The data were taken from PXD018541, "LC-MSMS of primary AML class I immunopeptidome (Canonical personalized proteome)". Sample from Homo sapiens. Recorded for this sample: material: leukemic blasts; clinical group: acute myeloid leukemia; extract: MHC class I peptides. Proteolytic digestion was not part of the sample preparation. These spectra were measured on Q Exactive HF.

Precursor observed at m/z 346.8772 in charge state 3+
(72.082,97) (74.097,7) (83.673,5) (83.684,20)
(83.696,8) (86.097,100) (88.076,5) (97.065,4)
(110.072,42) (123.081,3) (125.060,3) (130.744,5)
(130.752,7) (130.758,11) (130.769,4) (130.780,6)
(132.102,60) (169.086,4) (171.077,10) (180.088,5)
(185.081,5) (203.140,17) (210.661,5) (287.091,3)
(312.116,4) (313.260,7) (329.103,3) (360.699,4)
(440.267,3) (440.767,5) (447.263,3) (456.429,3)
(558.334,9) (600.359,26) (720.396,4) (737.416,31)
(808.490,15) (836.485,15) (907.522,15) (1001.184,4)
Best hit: SRSLRHVAL
Estimated confidence: 0.98
Other candidates: none in contention
Formula: C44H79N17O12
Theoretical neutral mass: 1037.6094 Da
Precursor mass error: +0.3 ppm
Matched intensity: 72%
Cleavages seen: 4 of 8
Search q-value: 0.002
Source protein: Capping protein, Arp2/3 and myosin-I linker protein 2 (CARMIL2, Q6F5E8)
Species: Homo sapiens
Matched peaks: imm. V (72.082), imm. L/I (86.097), imm. H (110.072), y1 (132.102), y2 (203.140), b6-17^2+ (360.699), b5 (600.359), b6-17 (720.396), b6 (737.416), a7 (808.490), b7 (836.485), b8 (907.522)